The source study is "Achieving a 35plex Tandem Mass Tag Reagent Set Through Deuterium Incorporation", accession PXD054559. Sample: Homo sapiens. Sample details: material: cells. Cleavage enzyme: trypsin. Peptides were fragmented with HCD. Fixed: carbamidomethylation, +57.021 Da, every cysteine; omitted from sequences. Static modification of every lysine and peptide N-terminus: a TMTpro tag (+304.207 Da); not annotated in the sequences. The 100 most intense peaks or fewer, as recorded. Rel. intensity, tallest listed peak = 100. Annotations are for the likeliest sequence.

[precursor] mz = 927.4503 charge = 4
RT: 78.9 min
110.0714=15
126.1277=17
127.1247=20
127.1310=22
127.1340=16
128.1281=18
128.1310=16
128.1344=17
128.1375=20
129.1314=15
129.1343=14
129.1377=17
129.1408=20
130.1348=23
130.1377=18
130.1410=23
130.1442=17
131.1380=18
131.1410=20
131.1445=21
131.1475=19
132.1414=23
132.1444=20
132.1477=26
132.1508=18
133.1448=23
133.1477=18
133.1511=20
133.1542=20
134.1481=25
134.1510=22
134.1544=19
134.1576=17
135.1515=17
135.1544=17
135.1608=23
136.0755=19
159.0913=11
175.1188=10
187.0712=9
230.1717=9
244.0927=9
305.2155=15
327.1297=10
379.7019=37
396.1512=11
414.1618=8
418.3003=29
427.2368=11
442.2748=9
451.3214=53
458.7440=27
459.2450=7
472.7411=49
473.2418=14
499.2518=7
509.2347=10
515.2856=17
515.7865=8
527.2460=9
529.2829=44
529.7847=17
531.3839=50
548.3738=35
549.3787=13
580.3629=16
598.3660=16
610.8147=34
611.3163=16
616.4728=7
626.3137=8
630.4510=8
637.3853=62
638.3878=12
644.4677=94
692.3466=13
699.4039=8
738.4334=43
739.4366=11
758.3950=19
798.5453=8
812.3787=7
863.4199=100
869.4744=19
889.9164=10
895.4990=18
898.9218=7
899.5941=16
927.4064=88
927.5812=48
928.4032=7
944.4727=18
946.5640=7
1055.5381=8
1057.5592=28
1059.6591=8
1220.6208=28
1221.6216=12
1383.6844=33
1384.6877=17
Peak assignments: y1+ = 451.3214, y2+ = 580.3629, y3+ = 637.3853, y4+ = 738.4334, y5+ = 869.4744, y7+ = 1055.5381, b1+ = 442.2748, b3+ = 598.3660, b4+ = 758.3950, b4++ = 379.7019, b5+ = 944.4727, b5++ = 472.7411, b6+ = 1057.5592, b6++ = 529.2829, b7+ = 1220.6208, b7++ = 610.8147, b8+ = 1383.6844, b8++ = 692.3466, b13++ = 898.9218, y12-H2O++ = 812.3787, b13-H2O++ = 889.9164, int. GE = 187.0712, int. NE = 244.0927, int. PDGG = 327.1297, int. PDGGS = 414.1618, int. PDGGSL = 527.2460, imm(H) = 110.0714, imm(Y) = 136.0755, imm(W) = 159.0913, cleaved tag = 305.2155, tag reporter = 126.1277, tag reporter = 127.1247, tag reporter = 127.1310, tag reporter = 127.1340, tag reporter = 128.1281, tag reporter = 128.1310, tag reporter = 128.1344, tag reporter = 128.1375, tag reporter = 129.1314, tag reporter = 129.1343, tag reporter = 129.1377, tag reporter = 129.1408, tag reporter = 130.1348, tag reporter = 130.1377, tag reporter = 130.1410, tag reporter = 130.1442, tag reporter = 131.1380, tag reporter = 131.1410, tag reporter = 131.1445, tag reporter = 131.1475, tag reporter = 132.1414, tag reporter = 132.1444, tag reporter = 132.1477, tag reporter = 132.1508, tag reporter = 133.1448, tag reporter = 133.1477, tag reporter = 133.1511, tag reporter = 133.1542, tag reporter = 134.1481, tag reporter = 134.1510, tag reporter = 134.1544, tag reporter = 134.1576, tag reporter = 135.1515, tag reporter = 135.1544, tag reporter = 135.1608, b5++ isotope = 473.2418, b6++ isotope = 529.7847, b7++ isotope = 611.3163, y3+ isotope = 638.3878, y4+ isotope = 739.4366, b7+ isotope = 1221.6216, b8+ isotope = 1384.6877
Best hit: HGVCWIYYPDGGSLVGEVNEDGEMTGEK
Match confidence: 0.99
Modifications: only the fixed ones | Molecular formula: C150[13C]14H246N36[15N]4O53S2 | Theoretical neutral mass: 3705.7576 Da | Matched intensity: 68% | Cleavages seen: 14 of 27 | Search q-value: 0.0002 | Source protein: Histone-lysine N-methyltransferase SETD7 (SETD7, Q8WTS6) | Taxon: Homo sapiens